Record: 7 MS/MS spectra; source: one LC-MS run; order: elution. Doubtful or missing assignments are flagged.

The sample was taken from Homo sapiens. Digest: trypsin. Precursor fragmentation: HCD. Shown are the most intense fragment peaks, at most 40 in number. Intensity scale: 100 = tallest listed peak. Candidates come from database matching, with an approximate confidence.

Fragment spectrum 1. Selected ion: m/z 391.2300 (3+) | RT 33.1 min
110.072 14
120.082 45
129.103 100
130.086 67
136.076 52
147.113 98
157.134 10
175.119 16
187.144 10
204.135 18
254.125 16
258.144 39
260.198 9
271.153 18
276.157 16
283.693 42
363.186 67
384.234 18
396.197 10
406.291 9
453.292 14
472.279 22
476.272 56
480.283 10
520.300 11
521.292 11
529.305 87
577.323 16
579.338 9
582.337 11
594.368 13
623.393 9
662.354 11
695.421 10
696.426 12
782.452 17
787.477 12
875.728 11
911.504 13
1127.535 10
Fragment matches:
147.113,y1
276.157,y2
363.186,y3
476.272,y4
577.323,y5
472.279,y8++
529.305,y9++
384.234,b3
594.368,b5
695.421,b6
129.103,y1-H2O
130.086,y1-NH3
258.144,y2-H2O
520.300,y9-H2O++
271.153,int(NR)
696.426,b6 M+1
Hits:
* LNRPLTLSEK isolated at M+1 | fairly confident, 90%

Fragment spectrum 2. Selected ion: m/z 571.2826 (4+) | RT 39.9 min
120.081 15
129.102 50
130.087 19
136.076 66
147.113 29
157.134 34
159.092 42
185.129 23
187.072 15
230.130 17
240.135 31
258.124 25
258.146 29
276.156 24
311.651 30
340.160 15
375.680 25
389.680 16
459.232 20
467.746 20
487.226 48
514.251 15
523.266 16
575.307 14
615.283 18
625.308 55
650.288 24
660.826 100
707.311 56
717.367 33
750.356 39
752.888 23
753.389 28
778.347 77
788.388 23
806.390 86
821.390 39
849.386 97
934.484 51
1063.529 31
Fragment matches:
147.113,y1
276.156,y2
575.307,y5
806.390,y8
934.484,y9
467.746,y9++
1063.529,y10
625.308,y11++
660.826,y12++
717.367,y13++
752.888,y14++
487.226,b5
650.288,b6
707.311,b7
778.347,b8
389.680,b8++
849.386,b9
129.102,y1-H2O
130.087,y1-NH3
258.146,y2-H2O
459.232,y9-NH3++
523.266,y10-H2O++
750.356,a8
821.390,a9
157.134,int(AL-CO)
185.129,int(AL)
230.130,int(AW-CO)
258.124,int(AW)
136.076,immonium Y
159.092,immonium W
753.389,y14++ M+1
Hits:
* GGRSEYGAALAWEKGSSGLEEK | confident, 99%

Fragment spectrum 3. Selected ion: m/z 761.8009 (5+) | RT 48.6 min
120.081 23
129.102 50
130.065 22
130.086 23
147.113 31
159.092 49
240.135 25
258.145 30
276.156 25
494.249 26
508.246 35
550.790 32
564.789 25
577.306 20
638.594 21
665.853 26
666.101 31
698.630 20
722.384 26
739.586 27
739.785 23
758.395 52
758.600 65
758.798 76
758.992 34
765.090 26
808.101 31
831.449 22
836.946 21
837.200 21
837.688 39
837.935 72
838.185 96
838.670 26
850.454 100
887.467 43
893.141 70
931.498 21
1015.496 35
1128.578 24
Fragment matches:
147.113,y1
276.156,y2
831.449,y23+++
850.454,y24+++
893.141,y25+++
508.246,b9++
1128.578,b10
564.789,b10++
129.102,y1-H2O
130.086,y1-NH3
258.145,y2-H2O
577.306,b5-H2O
758.395,parent-NH3^5
120.081,immonium F
159.092,immonium W
758.600,parent-NH3^5 M+1
758.798,parent-NH3^5 M+2
758.992,parent-NH3^5 M+3
Hits:
* LSEKHEGSFIQGAEKSISLIRGGRSEYGAALAWEK | tentative, 60%

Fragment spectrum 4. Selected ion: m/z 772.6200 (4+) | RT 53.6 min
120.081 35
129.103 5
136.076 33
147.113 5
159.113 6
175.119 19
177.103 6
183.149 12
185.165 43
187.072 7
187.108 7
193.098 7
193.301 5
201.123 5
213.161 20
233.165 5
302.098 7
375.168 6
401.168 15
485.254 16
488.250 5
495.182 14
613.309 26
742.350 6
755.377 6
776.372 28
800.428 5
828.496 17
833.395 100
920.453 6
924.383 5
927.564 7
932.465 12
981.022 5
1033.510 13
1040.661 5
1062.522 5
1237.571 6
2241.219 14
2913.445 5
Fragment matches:
175.119,y1
485.254,y3
613.309,y4
776.372,y5
833.395,y6
932.465,y7
1033.510,y8
185.165,int(LV-CO)
187.072,int(GE)
201.123,int(IS)
213.161,int(LV)
302.098,int(GED)
375.168,int(C[+57.0215]LT)
401.168,int(VGED)
120.081,immonium F
136.076,immonium Y
Hits:
* Q[+0.9840]LYLVGEDVEISC[+57.0215]LTGFETVGYQYFR | leaning, 65%
* QLYLVGEDVEISC[+57.0215]LTGFETVGYQYFR isolated at M+1 | doubtful, 25%

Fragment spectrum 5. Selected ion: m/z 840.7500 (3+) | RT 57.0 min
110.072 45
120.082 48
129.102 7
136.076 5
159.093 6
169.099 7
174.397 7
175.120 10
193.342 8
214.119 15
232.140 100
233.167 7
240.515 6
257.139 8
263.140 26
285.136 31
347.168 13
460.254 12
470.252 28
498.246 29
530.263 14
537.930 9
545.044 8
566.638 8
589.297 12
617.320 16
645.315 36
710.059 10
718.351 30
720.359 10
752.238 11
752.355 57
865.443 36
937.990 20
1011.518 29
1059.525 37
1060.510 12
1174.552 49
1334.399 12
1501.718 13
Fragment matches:
175.120,y1
232.140,y2
347.168,y3
460.254,y4
589.297,y5
752.355,y6
865.443,y7
1059.525,y9
530.263,y9++
1174.552,y10
1501.718,y13
937.990,y16++
1011.518,y17++
720.359,y18+++
214.119,b2
498.246,b4
645.315,b5
470.252,a4
617.320,a5
257.139,int(FH-CO)
285.136,int(FH)
110.072,immonium H
120.082,immonium F
136.076,immonium Y
Hits:
* VNFHFILFNNVDGHLYELDGR isolated at M+1 | leaning, 80%
* VNFHFILFN[+0.9840]NVDGHLYELDGR | doubtful, 5%

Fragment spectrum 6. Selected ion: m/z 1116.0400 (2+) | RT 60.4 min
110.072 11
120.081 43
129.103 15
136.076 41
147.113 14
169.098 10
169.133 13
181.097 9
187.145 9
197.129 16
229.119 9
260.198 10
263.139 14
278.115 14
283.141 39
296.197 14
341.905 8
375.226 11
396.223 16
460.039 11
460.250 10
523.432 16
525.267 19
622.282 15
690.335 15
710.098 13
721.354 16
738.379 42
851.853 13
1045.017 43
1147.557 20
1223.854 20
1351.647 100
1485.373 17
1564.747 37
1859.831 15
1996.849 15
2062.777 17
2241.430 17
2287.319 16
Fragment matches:
147.113,y1
260.198,y2
375.226,y3
690.335,y6
1147.557,y10
1351.647,y12
1564.747,y14
1045.017,y19++
129.103,y1-H2O
283.141,int(PAN)
525.267,int(PANLE)
120.081,immonium F
Hits:
* [+43.0058]-VPANLENVGFEVQTAEDDLK | fairly confident, 90%

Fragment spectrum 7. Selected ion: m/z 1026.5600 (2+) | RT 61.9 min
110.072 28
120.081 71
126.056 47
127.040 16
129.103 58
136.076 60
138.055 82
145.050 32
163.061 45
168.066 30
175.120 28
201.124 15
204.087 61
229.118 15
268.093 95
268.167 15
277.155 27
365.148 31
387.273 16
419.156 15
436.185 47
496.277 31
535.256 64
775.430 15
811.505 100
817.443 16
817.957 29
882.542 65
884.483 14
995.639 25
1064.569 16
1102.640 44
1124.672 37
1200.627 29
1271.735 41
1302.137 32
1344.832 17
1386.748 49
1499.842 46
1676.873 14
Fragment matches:
175.120,y1
387.273,y3
811.505,y7
882.542,y8
995.639,y9
1124.672,y10
1271.735,y11
1386.748,y12
1499.842,y13
268.093,b2-H2O
365.148,b3-H2O
436.185,b4-H2O
535.256,b5-H2O
201.124,int(ID-CO)
229.118,int(ID)
268.167,int(PAV)
496.277,int(PAVID)
120.081,immonium F
Hits:
* [+42.0106]-ENPAVIDFELAPIVDLVR | fairly confident, 90%